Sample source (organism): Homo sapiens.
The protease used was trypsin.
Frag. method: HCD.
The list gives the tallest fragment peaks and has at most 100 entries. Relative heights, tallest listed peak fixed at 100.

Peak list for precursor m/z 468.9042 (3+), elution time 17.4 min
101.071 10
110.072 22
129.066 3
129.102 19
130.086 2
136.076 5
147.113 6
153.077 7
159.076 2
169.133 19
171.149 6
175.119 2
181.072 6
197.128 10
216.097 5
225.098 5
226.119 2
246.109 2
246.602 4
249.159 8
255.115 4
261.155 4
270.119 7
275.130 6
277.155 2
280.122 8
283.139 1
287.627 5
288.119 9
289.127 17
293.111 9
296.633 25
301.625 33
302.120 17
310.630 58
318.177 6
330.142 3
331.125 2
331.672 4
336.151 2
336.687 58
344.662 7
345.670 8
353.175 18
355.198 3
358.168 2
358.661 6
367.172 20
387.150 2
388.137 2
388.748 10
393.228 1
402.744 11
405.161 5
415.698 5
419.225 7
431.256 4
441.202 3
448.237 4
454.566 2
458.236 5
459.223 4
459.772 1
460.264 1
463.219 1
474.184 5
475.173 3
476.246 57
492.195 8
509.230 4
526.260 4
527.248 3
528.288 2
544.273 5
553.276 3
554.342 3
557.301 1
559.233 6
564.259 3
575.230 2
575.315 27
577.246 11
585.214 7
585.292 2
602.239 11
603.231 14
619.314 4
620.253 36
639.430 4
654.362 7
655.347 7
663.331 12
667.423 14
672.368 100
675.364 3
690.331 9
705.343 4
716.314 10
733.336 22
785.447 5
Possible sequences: {"(carb)-HSHSQLPVGTGNK": 0.99}
Modifications: carbamylation on the N-terminus
Chemical formula: C58H93N21O20
Precursor mass error: +0.1 ppm
Share of listed intensity explained: 70%
Species: Homo sapiens
Neutral mass: 1403.691 Da
Marked peaks:
| m/z | ion |
|---|---|
| 147.113 | y1 |
| 261.155 | y2 |
| 318.177 | y3 |
| 419.225 | y4 |
| 476.246 | y5 |
| 575.315 | y6 |
| 672.368 | y7 |
| 336.687 | y7++ |
| 785.447 | y8 |
| 393.228 | y8++ |
| 181.072 | b1 |
| 405.161 | b3 |
| 492.195 | b4 |
| 246.602 | b4++ |
| 620.253 | b5 |
| 310.630 | b5++ |
| 733.336 | b6 |
| 367.172 | b6++ |
| 415.698 | b7++ |
| 544.273 | b10++ |
| 129.102 | y1-H2O |
| 130.086 | y1-NH3 |
| 458.236 | y5-H2O |
| 459.223 | y5-NH3 |
| 557.301 | y6-H2O |
| 654.362 | y7-H2O |
| 655.347 | y7-NH3 |
| 387.150 | b3-H2O |
| 474.184 | b4-H2O |
| 602.239 | b5-H2O |
| 603.231 | b5-NH3 |
| 301.625 | b5-H2O++ |
| 302.120 | b5-NH3++ |
| 716.314 | b6-NH3 |
| 358.168 | b6-H2O++ |
| 358.661 | b6-NH3++ |
| 564.259 | b11-NH3++ |
| 153.077 | a1 |
| 705.343 | a6 |
| 159.076 | int. GT |
| 169.133 | int. PV-CO |
| 197.128 | int. PV |
| 216.097 | int. SQ |
| 225.098 | int. SH |
| 330.142 | int. GTGN |
| 355.198 | int. PVGT |
| 526.260 | int. PVGTGN |
| 101.071 | Imm-Q |
| 110.072 | Imm-H |